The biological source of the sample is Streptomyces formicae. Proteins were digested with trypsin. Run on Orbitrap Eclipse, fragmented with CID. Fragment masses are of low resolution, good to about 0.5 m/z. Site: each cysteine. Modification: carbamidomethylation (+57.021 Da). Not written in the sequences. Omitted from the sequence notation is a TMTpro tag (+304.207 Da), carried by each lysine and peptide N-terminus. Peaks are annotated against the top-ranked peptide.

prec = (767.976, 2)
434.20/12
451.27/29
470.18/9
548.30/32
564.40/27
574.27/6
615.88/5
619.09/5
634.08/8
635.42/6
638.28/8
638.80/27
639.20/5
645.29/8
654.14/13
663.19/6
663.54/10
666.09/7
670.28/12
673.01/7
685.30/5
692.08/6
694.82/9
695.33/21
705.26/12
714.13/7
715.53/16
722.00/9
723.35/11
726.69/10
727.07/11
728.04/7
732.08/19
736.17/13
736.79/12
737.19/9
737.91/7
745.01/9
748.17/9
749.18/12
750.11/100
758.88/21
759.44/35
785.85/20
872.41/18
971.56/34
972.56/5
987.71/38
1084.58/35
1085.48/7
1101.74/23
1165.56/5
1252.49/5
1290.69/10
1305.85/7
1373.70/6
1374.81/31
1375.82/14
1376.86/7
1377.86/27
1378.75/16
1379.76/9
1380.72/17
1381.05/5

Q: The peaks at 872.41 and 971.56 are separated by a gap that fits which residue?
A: Gap of 99.15 observed, consistent with residue mass 99.07 for valine (V).

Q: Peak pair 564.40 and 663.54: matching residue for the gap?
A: Gap of 99.14 observed, consistent with residue mass 99.07 for valine (V).

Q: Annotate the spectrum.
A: b1 434.20 | y1 451.27 | b2 548.30 | y2 564.40 | b3 645.29 | y3 663.54 | prec-H2O^2+ 758.88 | b5 872.41 | b6 971.56 | b6 M+1 972.56 | y6 987.71 | b7 1084.58 | b7 M+1 1085.48 | y7 1101.74

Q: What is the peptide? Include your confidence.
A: ENPNLVIK
P(correct): 99%

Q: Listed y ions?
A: y1, y2, y3, y6 and y7.

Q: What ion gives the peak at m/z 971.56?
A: Peak at m/z 971.56, assigned b6: the first 6 residues (ENPNLV), charge 1+.

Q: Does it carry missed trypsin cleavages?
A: No, none.